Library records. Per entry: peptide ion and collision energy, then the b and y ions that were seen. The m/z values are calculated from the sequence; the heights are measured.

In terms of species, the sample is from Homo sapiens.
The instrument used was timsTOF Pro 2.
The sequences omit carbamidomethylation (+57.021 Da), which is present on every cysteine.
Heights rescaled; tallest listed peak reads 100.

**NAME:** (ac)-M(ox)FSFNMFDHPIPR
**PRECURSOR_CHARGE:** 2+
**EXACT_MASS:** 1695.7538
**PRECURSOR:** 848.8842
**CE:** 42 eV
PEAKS
272.17 [44] <y2>
337.12 [43] <b2>
424.15 [30] <b3>
482.31 [100] <y4>
619.37 [59] <y5>
685.27 [20] <b5>
734.39 [41] <y6>
816.31 [31] <b6>
881.46 [16] <y7>
1126.55 [20] <y9>
1215.46 [12] <b9>
1273.61 [33] <y10>
1312.51 [24] <b10>
1360.65 [10] <y11>
1507.72 [9] <y12>
1522.65 [17] <b12>
$$$$

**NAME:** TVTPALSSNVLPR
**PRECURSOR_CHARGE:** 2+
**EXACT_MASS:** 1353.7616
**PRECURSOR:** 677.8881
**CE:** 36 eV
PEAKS
201.12 [22] <b2>
385.26 [34] <y3>
583.34 [41] <b6>
598.37 [40] <y5>
685.40 [61] <y6>
772.43 [55] <y7>
885.52 [36] <y8>
956.55 [31] <y9>
970.52 [30] <b10>
1053.61 [100] <y10>
1154.65 [49] <y11>
$$$$

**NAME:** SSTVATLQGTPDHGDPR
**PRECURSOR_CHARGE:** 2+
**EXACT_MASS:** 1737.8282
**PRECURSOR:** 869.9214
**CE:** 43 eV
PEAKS
272.17 [81] <y2>
444.22 [58] <y4>
660.36 [51] <b7>
788.41 [100] <b8>
793.36 [75] <y7>
845.44 [80] <b9>
951.43 [59] <y9>
1079.49 [59] <y10>
1192.57 [75] <y11>
1293.62 [67] <y12>
1467.67 [45] <b15>
1564.72 [55] <b16>
$$$$

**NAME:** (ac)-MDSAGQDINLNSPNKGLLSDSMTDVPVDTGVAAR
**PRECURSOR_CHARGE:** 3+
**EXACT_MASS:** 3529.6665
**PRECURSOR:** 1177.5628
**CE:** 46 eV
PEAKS
376.12 [55] <b3>
443.24 [39] <y9++>
447.15 [39] <b4>
473.28 [38] <y5>
492.78 [46] <y10++>
504.18 [9] <b5>
574.33 [31] <y6>
632.23 [58] <b6>
666.33 [41] <y13++>
689.36 [55] <y7>
747.26 [33] <b7>
810.88 [16] <y16++>
860.35 [37] <b8>
885.48 [100] <y9>
899.43 [37] <b17++>
952.48 [37] <y19++>
955.97 [31] <b18++>
974.39 [28] <b9>
984.55 [19] <y10>
1087.47 [29] <b10>
1099.57 [22] <y11>
1122.07 [16] <y22++>
1165.59 [25] <y23++>
1200.62 [22] <y12>
1201.52 [28] <b11>
1216.56 [52] <b23++>
1274.07 [27] <b24++>
1288.55 [24] <b12>
1323.60 [33] <b25++>
1331.66 [17] <y13>
1336.17 [39] <y26++>
1392.71 [17] <y27++>
1450.23 [25] <y28++>
1533.72 [16] <y15>
1542.77 [39] <y30++>
1620.75 [4] <y16>
$$$$

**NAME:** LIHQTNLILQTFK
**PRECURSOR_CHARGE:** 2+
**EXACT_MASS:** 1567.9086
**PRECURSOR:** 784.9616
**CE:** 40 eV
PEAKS
364.23 [81] <b3>
395.23 [49] <y3>
492.29 [37] <b4>
636.37 [100] <y5>
707.38 [28] <b6>
749.46 [53] <y6>
820.47 [25] <b7>
862.54 [64] <y7>
933.55 [28] <b8>
976.58 [66] <y8>
1046.64 [40] <b9>
1077.63 [20] <y9>
1205.69 [40] <y10>
1342.75 [59] <y11>
$$$$

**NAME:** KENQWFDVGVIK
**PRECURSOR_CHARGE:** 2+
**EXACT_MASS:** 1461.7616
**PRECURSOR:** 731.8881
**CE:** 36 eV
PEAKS
260.20 [34] <y2>
372.19 [29] <b3>
416.29 [35] <y4>
515.36 [100] <y5>
630.38 [64] <y6>
777.45 [26] <y7>
833.39 [53] <b6>
948.42 [71] <b7>
963.53 [24] <y8>
1091.59 [46] <y9>
1104.51 [35] <b9>
1203.58 [41] <b10>
1205.63 [30] <y10>
1316.66 [65] <b11>
1334.67 [25] <y11>
$$$$

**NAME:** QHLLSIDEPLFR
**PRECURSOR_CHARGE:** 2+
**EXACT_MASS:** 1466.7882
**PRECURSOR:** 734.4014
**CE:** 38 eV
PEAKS
492.29 [100] <b4>
661.37 [53] <y5>
776.39 [49] <y6>
889.48 [45] <y7>
976.51 [47] <y8>
1089.59 [25] <y9>
1202.68 [65] <y10>
$$$$

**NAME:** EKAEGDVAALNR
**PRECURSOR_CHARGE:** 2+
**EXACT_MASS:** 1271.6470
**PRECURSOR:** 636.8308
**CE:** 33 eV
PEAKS
329.18 [52] <b3>
458.22 [70] <b4>
473.28 [75] <y4>
544.32 [50] <y5>
630.27 [83] <b6>
643.39 [53] <y6>
758.42 [28] <y7>
815.44 [100] <y8>
944.48 [46] <y9>
984.50 [63] <b10>
1015.52 [61] <y10>
$$$$

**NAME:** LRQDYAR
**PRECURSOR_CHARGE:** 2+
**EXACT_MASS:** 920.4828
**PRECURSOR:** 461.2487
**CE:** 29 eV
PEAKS
409.22 [100] <y3>
513.28 [47] <b4>
524.25 [53] <y4>
652.30 [74] <y5>
676.34 [53] <b5>
747.38 [30] <b6>
$$$$

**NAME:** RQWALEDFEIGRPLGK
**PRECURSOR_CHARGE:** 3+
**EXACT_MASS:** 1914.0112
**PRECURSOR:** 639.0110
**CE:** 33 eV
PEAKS
435.26 [5] <y8++>
471.25 [43] <b3>
508.80 [84] <y9++>
542.28 [43] <b4>
566.31 [93] <y10++>
570.37 [68] <y5>
627.39 [70] <y6>
655.37 [45] <b5>
740.48 [72] <y7>
751.38 [52] <b12++>
784.41 [33] <b6>
799.91 [100] <b13++>
869.52 [53] <y8>
884.96 [52] <b15++>
899.44 [46] <b7>
1016.59 [56] <y9>
1046.51 [45] <b8>
1131.62 [32] <y10>
1175.55 [25] <b9>
$$$$

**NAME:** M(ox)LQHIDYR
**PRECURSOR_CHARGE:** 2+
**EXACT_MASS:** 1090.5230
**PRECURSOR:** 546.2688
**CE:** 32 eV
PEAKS
338.18 [100] <y2>
389.19 [50] <b3>
453.21 [46] <y3>
526.24 [49] <b4>
566.29 [36] <y4>
639.33 [27] <b5>
703.35 [42] <y5>
754.36 [20] <b6>
831.41 [13] <y6>
917.42 [22] <b7>
944.49 [21] <y7>
$$$$